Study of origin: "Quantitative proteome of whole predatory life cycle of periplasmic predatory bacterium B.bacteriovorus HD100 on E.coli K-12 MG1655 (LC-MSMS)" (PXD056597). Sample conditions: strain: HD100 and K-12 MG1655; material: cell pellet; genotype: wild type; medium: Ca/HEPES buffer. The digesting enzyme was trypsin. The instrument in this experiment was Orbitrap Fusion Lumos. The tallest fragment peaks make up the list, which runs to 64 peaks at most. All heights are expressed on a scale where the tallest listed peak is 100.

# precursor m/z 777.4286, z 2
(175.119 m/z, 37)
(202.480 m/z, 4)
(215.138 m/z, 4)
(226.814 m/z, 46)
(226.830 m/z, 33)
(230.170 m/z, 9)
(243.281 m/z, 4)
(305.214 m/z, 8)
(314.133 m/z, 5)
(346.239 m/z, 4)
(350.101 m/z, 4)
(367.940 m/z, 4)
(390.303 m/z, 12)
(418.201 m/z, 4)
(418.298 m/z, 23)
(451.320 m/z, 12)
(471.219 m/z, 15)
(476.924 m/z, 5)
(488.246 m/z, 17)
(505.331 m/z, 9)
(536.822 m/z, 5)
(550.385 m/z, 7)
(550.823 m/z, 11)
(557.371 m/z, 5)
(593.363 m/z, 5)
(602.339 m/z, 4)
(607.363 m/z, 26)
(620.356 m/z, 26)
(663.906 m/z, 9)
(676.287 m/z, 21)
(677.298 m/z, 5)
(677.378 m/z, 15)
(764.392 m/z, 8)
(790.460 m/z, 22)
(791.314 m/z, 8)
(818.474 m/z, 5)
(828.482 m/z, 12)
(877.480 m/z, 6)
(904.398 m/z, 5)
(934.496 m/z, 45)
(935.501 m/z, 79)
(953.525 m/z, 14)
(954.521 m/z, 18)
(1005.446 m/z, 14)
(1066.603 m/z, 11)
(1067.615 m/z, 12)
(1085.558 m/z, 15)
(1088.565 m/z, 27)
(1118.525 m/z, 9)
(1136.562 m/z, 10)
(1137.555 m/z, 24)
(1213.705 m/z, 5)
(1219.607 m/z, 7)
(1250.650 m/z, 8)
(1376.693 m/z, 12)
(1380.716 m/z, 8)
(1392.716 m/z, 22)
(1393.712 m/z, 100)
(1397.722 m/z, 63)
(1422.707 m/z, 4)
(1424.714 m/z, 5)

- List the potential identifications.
  (tmtpro)-LSDGIYLPTDR
Match probability: 99%

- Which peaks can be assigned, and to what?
  y1: 175.119
tag ion: 305.214
int. PTD: 314.133
a1: 390.303
b1: 418.298
y4-NH3: 471.219
y4: 488.246
b2: 505.331
b3: 620.356
b4: 677.378
y6: 764.392
b5: 790.460
y7: 877.480
y8: 934.496
b6: 953.525
b7: 1066.603
b7 M+1: 1067.615
y10: 1136.562
Looks chimeric with: (tmtpro)-IRVPENSLITLDEENER, 3+, precursor 777.75. Ions: y3 418.201, y5 676.287, y6 791.314, y7 904.398, y8 1005.446, y9 1118.525